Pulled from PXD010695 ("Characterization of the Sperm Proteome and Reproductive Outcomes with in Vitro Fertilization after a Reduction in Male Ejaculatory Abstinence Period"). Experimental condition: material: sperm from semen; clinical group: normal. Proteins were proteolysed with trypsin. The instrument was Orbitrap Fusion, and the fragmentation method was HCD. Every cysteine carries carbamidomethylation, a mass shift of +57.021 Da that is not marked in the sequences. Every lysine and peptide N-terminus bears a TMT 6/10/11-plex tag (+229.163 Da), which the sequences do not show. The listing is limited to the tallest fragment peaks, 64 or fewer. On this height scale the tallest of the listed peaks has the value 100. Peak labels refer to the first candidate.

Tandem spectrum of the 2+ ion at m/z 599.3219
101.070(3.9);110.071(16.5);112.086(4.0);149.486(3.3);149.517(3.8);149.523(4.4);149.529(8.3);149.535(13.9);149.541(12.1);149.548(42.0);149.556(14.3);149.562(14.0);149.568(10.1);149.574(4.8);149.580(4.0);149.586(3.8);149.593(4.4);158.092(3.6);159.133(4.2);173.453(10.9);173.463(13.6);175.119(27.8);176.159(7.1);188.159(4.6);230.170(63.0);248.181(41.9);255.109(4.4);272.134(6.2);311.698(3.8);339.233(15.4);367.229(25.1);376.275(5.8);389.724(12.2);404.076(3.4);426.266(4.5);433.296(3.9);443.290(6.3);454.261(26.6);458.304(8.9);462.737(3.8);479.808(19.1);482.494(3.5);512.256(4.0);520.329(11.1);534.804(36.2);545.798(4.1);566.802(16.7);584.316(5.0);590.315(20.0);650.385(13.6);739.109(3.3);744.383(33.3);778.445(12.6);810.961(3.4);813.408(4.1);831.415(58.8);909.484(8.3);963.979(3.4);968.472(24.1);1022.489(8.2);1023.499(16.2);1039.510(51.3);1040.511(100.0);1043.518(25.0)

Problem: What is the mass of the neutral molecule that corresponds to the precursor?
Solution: Result 1196.629 Da; calc: (m/z − 1.00728) × 2.

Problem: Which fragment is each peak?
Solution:
m/z 175.119: y1 +R
m/z 744.383: y6
m/z 831.415: y7 +S
m/z 367.229: b1 +H
m/z 454.261: b2 +S
m/z 650.385: b4 +PV
m/z 778.445: b5 +Q
m/z 389.724: b5^2
m/z 909.484: b6 +M
m/z 158.092: y1-NH3
m/z 272.134: y2-NH3
m/z 813.408: y7-H2O
m/z 339.233: a1
m/z 426.266: a2
m/z 590.315: prec-H2O^2
m/z 101.070: imm Q
m/z 110.071: imm H
m/z 112.086: imm R-NH3
m/z 230.170: whole tag

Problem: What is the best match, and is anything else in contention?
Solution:
* HSPVQMNR - almost certain

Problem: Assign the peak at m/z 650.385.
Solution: The peak at m/z 650.385 comes from b4, that is, the first 4 residues (HSPV), charge 1+.

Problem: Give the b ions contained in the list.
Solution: b1, b2, b4, b5 and b6.

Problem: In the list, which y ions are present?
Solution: y1, y6 and y7.